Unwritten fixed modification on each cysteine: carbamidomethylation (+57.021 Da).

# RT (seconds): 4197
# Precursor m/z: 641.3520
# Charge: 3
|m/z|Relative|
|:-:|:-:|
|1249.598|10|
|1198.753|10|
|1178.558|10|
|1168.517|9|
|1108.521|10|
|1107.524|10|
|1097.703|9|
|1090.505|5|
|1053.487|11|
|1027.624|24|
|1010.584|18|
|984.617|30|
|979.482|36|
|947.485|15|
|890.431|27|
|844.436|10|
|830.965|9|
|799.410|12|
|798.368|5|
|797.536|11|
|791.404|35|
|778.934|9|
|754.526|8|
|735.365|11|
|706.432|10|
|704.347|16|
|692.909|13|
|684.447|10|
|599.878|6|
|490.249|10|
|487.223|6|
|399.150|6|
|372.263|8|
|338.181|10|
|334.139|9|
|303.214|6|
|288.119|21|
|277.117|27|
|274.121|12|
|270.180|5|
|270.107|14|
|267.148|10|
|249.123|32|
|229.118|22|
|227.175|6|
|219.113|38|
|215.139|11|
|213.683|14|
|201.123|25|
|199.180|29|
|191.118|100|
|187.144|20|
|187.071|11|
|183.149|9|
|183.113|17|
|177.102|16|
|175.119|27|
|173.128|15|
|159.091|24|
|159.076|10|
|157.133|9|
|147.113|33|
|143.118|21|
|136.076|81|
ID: unassigned
Precursor neutral mass: 1921.034 Da

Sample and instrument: The sample was sourced from Dreissena polymorpha. Digestion enzyme: trypsin. Instrument = Q Exactive.